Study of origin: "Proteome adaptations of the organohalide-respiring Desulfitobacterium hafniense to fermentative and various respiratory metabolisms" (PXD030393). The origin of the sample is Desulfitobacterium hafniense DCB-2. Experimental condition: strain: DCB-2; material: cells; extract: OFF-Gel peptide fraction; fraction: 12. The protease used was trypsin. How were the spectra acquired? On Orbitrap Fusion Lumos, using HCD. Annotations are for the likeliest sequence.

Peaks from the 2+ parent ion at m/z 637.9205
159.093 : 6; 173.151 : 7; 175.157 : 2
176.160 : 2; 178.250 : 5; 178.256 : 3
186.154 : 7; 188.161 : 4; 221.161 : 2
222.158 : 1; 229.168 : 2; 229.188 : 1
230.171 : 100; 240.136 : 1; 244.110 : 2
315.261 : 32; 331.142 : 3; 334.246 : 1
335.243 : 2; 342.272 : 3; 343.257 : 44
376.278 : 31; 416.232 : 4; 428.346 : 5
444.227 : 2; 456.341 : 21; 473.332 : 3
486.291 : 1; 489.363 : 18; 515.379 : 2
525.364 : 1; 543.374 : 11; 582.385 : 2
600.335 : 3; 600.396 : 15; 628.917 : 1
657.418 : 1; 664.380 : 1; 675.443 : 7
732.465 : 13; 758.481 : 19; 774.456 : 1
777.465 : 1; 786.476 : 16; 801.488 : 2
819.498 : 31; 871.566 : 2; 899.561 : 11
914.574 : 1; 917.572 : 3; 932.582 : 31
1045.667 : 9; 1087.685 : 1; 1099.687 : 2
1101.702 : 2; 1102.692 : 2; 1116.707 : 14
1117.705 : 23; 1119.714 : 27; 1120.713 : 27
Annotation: y1 +K[+229.1629] (376.278), y2 +L (489.363), y3 +W (675.443), y4 +G (732.465), y5 +S (819.498), y6 +I (932.582), b1 +[+229.1629]-I (343.257), b2 +I (456.341), b3 +S (543.374), b4 +G (600.396), b5 +W (786.476), b6 +L (899.561), y5-H2O (801.488), y6-H2O (914.574), b3-H2O (525.364), b4-H2O (582.385), a1 (315.261), a2 (428.346), a3 (515.379), a5 (758.481), a6 (871.566), p-H2O^2 (628.917), int. GW (244.110), int. SGW (331.142), int. ISGW (444.227), imm W (159.093), cleaved tag (230.171)
Suggested sequence: [+229.1629]-IISGWLK[+229.1629]
Confidence in the match: 99%
Next best: nothing close
PTMs: a TMT 6/10/11-plex tag on the N-terminus and a TMT 6/10/11-plex tag on K7
Elemental formula: C56[13C]8H105N11[15N]2O13
Monoisotopic mass: 1273.8164 Da
Intensity explained: 72%
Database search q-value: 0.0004
Organism: Desulfitobacterium hafniense